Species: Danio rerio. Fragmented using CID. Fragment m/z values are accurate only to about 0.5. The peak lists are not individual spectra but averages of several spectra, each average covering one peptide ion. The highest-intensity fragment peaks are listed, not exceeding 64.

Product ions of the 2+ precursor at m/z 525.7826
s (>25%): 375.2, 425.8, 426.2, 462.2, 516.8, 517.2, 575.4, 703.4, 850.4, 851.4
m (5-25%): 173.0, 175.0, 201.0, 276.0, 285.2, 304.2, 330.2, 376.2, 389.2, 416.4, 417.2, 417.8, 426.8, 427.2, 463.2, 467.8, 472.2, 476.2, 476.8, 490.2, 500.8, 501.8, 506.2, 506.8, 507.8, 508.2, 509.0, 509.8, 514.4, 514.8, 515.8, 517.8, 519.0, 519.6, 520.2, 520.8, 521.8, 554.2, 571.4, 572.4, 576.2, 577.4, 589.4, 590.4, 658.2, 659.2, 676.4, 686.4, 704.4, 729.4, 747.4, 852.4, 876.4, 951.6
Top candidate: VTFQLSAER [confident]
Mods: none
Chemical formula: C46H75N13O15
Calculated monoisotopic mass: 1049.5506 Da
Intensity explained: 59%
Residues whose order the peaks leave open: none
Peak assignments: {"y1": 175.0, "y2": 304.2, "y3": 375.2, "y4": 462.2, "y5": 575.4, "y6": 703.4, "y7": 850.4, "y7(2+)": 425.8, "y8": 951.6, "b2": 201.0, "b5": 589.4, "b6": 676.4, "b7": 747.4, "b8": 876.4, "b3-18": 330.2, "b5-18": 571.4, "b7-18": 729.4, "b4 or y8(2+)": 476.2, "parent-18(2+)": 516.8, "y3 13C": 376.2, "y4 13C": 463.2, "b5 13C": 590.4, "y6 13C": 704.4, "y7 13C": 851.4}